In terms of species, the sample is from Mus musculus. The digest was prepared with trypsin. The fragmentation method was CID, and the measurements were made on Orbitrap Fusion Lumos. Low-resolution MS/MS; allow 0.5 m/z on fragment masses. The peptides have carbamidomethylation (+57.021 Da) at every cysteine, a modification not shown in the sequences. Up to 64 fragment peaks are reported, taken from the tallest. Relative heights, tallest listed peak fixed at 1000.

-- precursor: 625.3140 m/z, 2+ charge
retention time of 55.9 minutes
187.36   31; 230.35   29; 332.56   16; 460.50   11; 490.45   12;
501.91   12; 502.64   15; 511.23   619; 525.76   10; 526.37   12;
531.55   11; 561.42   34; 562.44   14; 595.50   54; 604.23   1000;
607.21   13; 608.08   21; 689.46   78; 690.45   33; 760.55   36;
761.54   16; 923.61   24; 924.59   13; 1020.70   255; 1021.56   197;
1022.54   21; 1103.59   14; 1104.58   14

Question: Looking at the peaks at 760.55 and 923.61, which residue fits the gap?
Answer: The difference is 163.06, which corresponds to tyrosine (Y), residue mass 163.06.

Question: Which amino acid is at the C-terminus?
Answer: K, lysine.

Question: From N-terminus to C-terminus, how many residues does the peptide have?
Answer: Peptide length = 11 residues.

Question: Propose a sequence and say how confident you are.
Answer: (carb)-WPYAGTAEAIK
Confidence in the match: probable
Other possibilities: none

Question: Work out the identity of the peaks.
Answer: 460.50 (y4); 689.46 (y7); 760.55 (y8); 923.61 (y9); 1020.70 (y10); 511.23 (y10^2+); 230.35 (b1); 561.42 (b4); 562.44 (b4 isotope); 690.45 (y7 isotope); 761.54 (y8 isotope); 924.59 (y9 isotope); 1021.56 (y10 isotope)